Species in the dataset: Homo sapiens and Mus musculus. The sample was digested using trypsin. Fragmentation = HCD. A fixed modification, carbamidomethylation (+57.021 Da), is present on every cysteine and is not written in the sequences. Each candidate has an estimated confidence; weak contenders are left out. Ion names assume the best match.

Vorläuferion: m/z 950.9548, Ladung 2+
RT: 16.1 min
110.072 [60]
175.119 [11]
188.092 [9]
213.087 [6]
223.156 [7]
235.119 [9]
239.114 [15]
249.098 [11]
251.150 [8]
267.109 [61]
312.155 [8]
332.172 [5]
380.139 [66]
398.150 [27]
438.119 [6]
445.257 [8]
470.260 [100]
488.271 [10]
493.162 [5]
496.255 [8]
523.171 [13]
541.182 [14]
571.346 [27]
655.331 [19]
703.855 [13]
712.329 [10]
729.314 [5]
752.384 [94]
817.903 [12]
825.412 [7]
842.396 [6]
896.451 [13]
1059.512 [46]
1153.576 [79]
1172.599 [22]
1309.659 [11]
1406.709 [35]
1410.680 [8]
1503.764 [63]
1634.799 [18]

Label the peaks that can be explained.
175.119 y1+, 496.255 y4+, 712.329 y6+, 825.412 y7+, 896.451 y8+, 1059.512 y9+, 1172.599 y10+, 1309.659 y11+, 655.331 y11++, 1406.709 y12+, 703.855 y12++, 1503.764 y13+, 752.384 y13++, 1634.799 y14+, 817.903 y14++, 267.109 b2+, 398.150 b3+, 729.314 b6+, 842.396 b7+, 249.098 b2-H2O+, 380.139 b3-H2O+, 239.114 a2+, 223.156 internal HI-CO, 235.119 internal PH, 251.150 internal HI, 332.172 internal PPH, 445.257 internal PPHI, 110.072 Imm-H

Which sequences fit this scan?
HEMPPHIYAISESAYR
P(correct): 0.99
Competing matches: none in contention

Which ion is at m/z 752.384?
Peak at m/z 752.384, assigned y13++: the last 13 residues (PPHIYAISESAYR), charge 2+.

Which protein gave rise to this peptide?
Myosin-10 (MYH10, P35580, Homo sapiens), residues 148 to 163 (shared; other genes: 1).

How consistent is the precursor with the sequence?
Using the theoretical m/z of 950.9542, one obtains an error of +0.7 ppm.